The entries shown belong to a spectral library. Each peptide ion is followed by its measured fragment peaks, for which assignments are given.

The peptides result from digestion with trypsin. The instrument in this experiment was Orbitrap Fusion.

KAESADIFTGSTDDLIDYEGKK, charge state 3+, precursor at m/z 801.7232
715.36 | 999 "b(7)"; 739.36 | 894 "y(6)"; 852.44 | 850 "y(7)"; 862.43 | 664 "b(8)"; 173.43 | 632
1195.57 | 475 "y(10)"; 624.33 | 443 "y(5)"; 1440.66 | 355 "y(13)"; 796.05 | 336 "precursor-NH3^3"; 602.28 | 327 "b(6)"
963.47 | 317 "b(9)"; 1080.55 | 311 "y(9)"; 965.52 | 287 "y(8)"; 1296.62 | 266 "y(11)"; 1138.53 | 239
748.36 | 237; 1020.49 | 227 "b(10)"; 1438.62 | 219 "b(14)"; 771.37 | 206 "y(14)^2"; 790.05 | 194
721.35 | 186 "y(6)-H2O"; 795.72 | 186 "precursor-H2O^3"; 1102.50 | 175 "y(20)^2"; 332.23 | 173 "y(3)"; 1107.52 | 169 "b(11)"
1383.64 | 166 "y(12)"; 1085.54 | 166; 720.84 | 163 "y(13)^2"; 845.40 | 159 "b(8)-NH3"; 1035.47 | 159
1034.47 | 151; 1422.65 | 150 "y(13)-H2O"; 711.83 | 150 "y(13)-H2O^2"; 501.75 | 141 "b(10)-H2O^2"; 648.82 | 140 "y(11)^2"
747.85 | 140; 1004.51 | 140; 1541.72 | 140 "y(14)"; 1034.94 | 139; 749.37 | 138
Confidence in the match: confident, 99%

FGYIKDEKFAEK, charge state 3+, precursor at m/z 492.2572
664.35 | 999 "y(11)^2"; 129.10 | 489 "y(1)-H2O"; 438.99 | 465; 439.24 | 343; 367.20 | 325 "y(6)-H2O^2"
448.23 | 312; 136.08 | 259 "immonium Y"; 635.84 | 241 "y(10)^2"; 554.31 | 238 "y(9)^2"; 147.11 | 238 "y(1)"
866.42 | 218 "y(7)"; 494.26 | 217 "y(4)"; 497.76 | 216 "y(8)^2"; 994.52 | 200 "y(8)"; 724.37 | 191 "b(6)"
130.09 | 163 "y(1)-NH3"; 301.70 | 161; 462.23 | 154; 465.27 | 137; 376.20 | 132 "y(6)^2"
205.10 | 114 "b(2)"; 368.16 | 106 "b(3)"; 249.16 | 100; 347.19 | 97 "y(3)"; 511.76 | 96
177.10 | 94 "a(2)"; 804.93 | 94; 405.68 | 91; 655.34 | 90 "y(11)-H2O^2"; 848.41 | 83 "y(7)-H2O"
359.27 | 83; 830.50 | 82; 193.10 | 81; 706.35 | 80 "b(6)-H2O"; 489.25 | 80 "y(8)-NH3^2"
589.84 | 79; 240.13 | 76; 226.15 | 73; 755.39 | 73; 338.18 | 73
Confidence in the match: confident, 99%

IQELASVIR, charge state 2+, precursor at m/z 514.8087
787.47 | 999 "y(7)"; 242.15 | 374 "b(2)"; 545.34 | 335 "y(5)"; 658.42 | 326 "y(6)"; 746.38 | 301
743.43 | 273; 449.26 | 250 "y(8)-H2O^2"; 258.14 | 240 "internal ASV"; 561.30 | 233; 632.34 | 193
131.12 | 172; 916.49 | 171; 474.30 | 168 "y(4)"; 371.19 | 162 "b(3)"; 414.27 | 158
225.12 | 139 "b(2)-NH3"; 448.22 | 134; 898.50 | 127 "y(8)-NH3"; 175.12 | 125 "y(1)"; 754.43 | 124
915.52 | 115 "y(8)"; 753.43 | 94; 521.28 | 79; 614.39 | 76; 129.10 | 74
298.68 | 73; 171.11 | 70; 228.13 | 70; 333.19 | 68; 183.11 | 62
853.50 | 61; 354.17 | 60 "b(3)-NH3"; 566.33 | 60; 258.11 | 58 "internal QE"; 553.31 | 53
859.46 | 48; 211.11 | 48; 769.46 | 48 "y(7)-H2O"; 353.22 | 47; 725.42 | 47
Confidence in the match: confident, 99%

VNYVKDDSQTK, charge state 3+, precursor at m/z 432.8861
821.40 | 999 "y(7)"; 129.10 | 840 "y(1)-H2O"; 130.09 | 716 "y(1)-NH3"; 693.30 | 669 "y(6)"; 594.27 | 662
590.78 | 638 "y(10)-NH3^2"; 599.29 | 546 "y(10)^2"; 250.12 | 447 "internal NY-CO"; 411.20 | 420 "y(7)^2"; 542.27 | 396 "y(9)^2"
235.14 | 386; 136.07 | 384 "immonium Y"; 920.47 | 336 "y(8)"; 147.11 | 299 "y(1)"; 423.71 | 284
460.74 | 280 "y(8)^2"; 243.17 | 262; 278.11 | 255 "internal NY"; 463.25 | 222 "y(4)"; 248.16 | 221 "y(2)"
578.28 | 217 "y(5)"; 214.12 | 210 "b(2)"; 654.35 | 197; 707.36 | 184; 169.10 | 181
618.31 | 180; 377.18 | 175 "b(3)"; 172.12 | 157; 159.11 | 156; 234.14 | 155
193.06 | 151; 197.09 | 150 "b(2)-NH3"; 402.69 | 150 "y(7)-NH3^2"; 498.27 | 133; 414.70 | 126
380.20 | 120; 332.16 | 115; 127.09 | 111; 328.66 | 98; 375.22 | 97
Confidence in the match: confident, 99%